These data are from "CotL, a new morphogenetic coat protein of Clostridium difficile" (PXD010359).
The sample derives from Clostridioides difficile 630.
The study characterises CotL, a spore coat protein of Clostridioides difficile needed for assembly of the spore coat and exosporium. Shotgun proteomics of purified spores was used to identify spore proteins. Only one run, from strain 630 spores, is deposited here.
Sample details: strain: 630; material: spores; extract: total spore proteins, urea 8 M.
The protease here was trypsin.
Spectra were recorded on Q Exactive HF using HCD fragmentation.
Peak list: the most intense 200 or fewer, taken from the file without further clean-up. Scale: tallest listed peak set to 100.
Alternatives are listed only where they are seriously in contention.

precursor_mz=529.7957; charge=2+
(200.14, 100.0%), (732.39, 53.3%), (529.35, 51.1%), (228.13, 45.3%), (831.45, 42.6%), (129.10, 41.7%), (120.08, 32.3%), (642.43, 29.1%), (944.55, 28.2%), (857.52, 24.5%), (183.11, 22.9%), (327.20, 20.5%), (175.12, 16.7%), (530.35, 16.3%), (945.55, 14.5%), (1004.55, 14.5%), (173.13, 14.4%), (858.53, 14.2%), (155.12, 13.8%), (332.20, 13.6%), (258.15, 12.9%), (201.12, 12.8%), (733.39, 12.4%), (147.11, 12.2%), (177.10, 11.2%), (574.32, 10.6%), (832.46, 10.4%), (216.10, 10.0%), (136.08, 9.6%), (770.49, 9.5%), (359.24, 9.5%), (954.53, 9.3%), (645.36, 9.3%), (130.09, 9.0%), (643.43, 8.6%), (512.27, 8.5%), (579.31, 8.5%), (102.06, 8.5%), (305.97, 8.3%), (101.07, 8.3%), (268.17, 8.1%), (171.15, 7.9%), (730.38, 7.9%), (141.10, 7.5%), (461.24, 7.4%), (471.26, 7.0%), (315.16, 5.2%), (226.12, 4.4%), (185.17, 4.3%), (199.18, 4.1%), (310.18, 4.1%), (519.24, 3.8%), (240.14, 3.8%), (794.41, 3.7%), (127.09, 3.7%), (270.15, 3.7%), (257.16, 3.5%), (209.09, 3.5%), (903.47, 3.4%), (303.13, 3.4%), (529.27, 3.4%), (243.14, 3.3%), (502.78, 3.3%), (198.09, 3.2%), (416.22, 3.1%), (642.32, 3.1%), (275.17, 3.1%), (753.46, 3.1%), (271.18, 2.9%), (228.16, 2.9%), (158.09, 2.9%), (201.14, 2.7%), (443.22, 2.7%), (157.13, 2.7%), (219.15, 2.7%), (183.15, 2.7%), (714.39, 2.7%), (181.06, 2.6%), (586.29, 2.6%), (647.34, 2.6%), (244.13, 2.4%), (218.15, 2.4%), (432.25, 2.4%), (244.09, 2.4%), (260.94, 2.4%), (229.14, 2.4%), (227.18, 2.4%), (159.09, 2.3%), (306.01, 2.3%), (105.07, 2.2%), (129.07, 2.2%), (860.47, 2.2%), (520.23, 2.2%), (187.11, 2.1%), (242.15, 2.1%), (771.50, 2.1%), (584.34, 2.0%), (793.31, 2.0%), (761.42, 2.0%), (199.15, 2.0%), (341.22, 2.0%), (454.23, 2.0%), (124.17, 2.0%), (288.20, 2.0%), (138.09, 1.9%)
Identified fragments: 147.11 y1+, 218.15 y2+, 332.20 y3+, 461.24 y4+, 574.32 y5+, 645.36 y6+, 732.39 y7+, 831.45 y8+, 944.55 y9+, 228.13 b2+, 327.20 b3+, 129.10 y1-H2O+, 130.09 y1-NH3+, 201.12 y2-NH3+, 315.16 y3-NH3+, 443.22 y4-H2O+, 310.18 b3-NH3+, 200.14 a2+, 187.11 internal-VS, 216.10 internal-EN-CO, 240.14 internal-VSA-H2O, 243.14 internal-LE, 244.09 internal-EN, 258.15 internal-VSA, 102.06 imm. E, 201.14 a2+ 13C, 229.14 b2+ 13C, 733.39 y7+ 13C, 832.46 y8+ 13C, 945.55 y9+ 13C
Call: NLVSALENAK, 99%
Chemical formula: C45H79N13O16 | Calculated mass: 1057.5768 Da | Matched intensity: 50% | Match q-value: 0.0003 | From protein: Phage protein (CD630_09390, Q18AD6) | Taxon: Clostridioides difficile
Likely also present: ISSQIGIAIR, 2+, precursor 529.32. Ions: 175.12 y1+, 288.20 y2+, 359.24 y3+, 416.22 b4+, 529.35 y5+, 642.43 y6+, 770.49 y7+, 857.52 y8+